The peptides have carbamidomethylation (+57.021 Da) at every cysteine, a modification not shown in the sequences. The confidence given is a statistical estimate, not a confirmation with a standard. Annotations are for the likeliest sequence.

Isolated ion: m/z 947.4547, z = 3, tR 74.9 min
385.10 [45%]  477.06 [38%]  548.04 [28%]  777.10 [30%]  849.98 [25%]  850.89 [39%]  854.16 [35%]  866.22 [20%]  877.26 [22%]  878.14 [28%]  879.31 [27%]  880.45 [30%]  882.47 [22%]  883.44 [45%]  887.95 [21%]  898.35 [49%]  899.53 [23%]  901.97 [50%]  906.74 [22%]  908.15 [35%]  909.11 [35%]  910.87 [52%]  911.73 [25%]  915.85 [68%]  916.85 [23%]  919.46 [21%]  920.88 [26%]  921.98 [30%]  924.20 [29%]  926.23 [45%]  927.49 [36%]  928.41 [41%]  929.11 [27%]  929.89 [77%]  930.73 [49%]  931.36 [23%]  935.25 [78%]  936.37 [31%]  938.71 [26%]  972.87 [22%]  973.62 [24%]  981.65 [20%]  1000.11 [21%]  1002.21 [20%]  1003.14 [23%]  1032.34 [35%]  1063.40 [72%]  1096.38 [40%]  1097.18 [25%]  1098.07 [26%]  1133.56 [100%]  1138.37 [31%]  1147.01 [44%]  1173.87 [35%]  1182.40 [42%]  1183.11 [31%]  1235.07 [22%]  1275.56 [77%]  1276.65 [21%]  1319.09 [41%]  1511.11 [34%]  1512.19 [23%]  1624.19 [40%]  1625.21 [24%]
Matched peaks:
m/z 477.06: y5+
m/z 548.04: y6+
m/z 910.87: b17++
m/z 931.36: y10-H2O+
m/z 972.87: b19-H2O++
m/z 1032.34: b20++
m/z 1096.38: b21++
m/z 1133.56: y12+
m/z 1147.01: b22++
m/z 1182.40: b23++
m/z 1275.56: b25++
m/z 1319.09: b26++
Peptide candidates:
1. TYHGNGINFGDGFVEVLAATQTAGESGK	0.90
Formula: C124H186N34O43
Explained intensity: 24%
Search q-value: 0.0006
Measured neutral mass: 2839.342 Da
Stretches of unproven order: T1-V16, A18-T20, G24-E25, G27-K28

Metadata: Proteins were digested with trypsin. Fragmentation type: CID. Fragment tolerance: 0.5 m/z.